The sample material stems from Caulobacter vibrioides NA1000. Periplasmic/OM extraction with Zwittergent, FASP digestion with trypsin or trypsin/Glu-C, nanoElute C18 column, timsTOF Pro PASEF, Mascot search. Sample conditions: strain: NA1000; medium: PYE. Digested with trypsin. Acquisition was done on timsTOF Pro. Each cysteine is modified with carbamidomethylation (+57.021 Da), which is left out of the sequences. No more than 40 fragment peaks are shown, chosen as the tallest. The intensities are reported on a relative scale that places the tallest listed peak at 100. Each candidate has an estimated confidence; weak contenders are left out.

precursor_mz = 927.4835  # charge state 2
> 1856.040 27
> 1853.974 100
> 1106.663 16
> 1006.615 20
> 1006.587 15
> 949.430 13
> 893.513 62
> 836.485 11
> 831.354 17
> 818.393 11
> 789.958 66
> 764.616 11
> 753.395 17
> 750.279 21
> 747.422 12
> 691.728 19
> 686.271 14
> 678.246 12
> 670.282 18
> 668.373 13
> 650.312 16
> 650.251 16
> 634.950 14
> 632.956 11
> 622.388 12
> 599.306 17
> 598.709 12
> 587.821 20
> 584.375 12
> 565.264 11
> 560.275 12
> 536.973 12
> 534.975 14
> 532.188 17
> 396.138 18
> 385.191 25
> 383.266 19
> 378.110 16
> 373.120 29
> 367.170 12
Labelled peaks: 836.485 (y8), 893.513 (y9), 1006.615 (y10), 789.958 (y16(2+)), 373.120 (b3), 678.246 (b6), 584.375 (y6-H2O)
Putative peptide: CDPASFAVLGPHTVALAK
Chance of being right: 0.90
Precursor mass error: +1.0 ppm
Intensity explained: 26%
Bonds covered: 6 of 17
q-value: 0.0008
Source protein: Histidinol dehydrogenase (hisD, Q9A5V1)
Taxon: Caulobacter vibrioides
Observed mass: 1852.952 Da
Order taken from the database: C1-D2, A4-F6, A7-V8, P11-K18